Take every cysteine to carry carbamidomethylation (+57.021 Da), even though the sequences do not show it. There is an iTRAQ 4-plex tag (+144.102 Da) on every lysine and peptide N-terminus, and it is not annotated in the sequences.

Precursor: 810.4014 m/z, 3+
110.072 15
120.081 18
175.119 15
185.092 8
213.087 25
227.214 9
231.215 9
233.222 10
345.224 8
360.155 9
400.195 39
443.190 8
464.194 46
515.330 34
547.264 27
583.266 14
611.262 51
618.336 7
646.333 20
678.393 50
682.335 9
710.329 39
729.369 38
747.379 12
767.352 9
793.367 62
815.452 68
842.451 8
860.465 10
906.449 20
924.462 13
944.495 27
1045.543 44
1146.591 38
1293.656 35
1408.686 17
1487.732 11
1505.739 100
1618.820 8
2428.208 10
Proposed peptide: GM[+15.9949]DFVTLPDFTTEHYGIAVR (confidence 99%)
Mods: oxidation on M2
Formula: C107[13C]3H165N26[15N]O33S
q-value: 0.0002
Neutral mass: 2428.182 Da
Explained peaks: 175.119 = y1+ | 345.224 = y3+ | 515.330 = y5+ | 678.393 = y6+ | 815.452 = y7+ | 944.495 = y8+ | 1045.543 = y9+ | 1146.591 = y10+ | 1293.656 = y11+ | 1408.686 = y12+ | 1505.739 = y13+ | 1618.820 = y14+ | 464.194 = b3+ | 611.262 = b4+ | 710.329 = b5+ | 924.462 = b7+ | 1487.732 = y13-H2O+ | 400.195 = b3-CH4SO+ | 547.264 = b4-CH4SO+ | 646.333 = b5-CH4SO+ | 747.379 = b6-CH4SO+ | 793.367 = b6-H2O+ | 860.465 = b7-CH4SO+ | 906.449 = b7-H2O+ | 583.266 = a4+ | 682.335 = a5+ | 185.092 = internal PD-CO | 213.087 = internal PD | 360.155 = internal PDF | 110.072 = imm. H | 120.081 = imm. F

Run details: Taxonomy: Neisseria gonorrhoeae. Sample details: material: cells; medium: GC agar; time: 20 h growth; extract: whole-cell lysate, tryptic peptides; itraq channels: reference strain ATCC 49226 (114) and three cephalosporin-resistant clinical isolates (115, 116, 117). Protein digestion was performed with trypsin. The mass spectrometer used for acquisition was Q Exactive.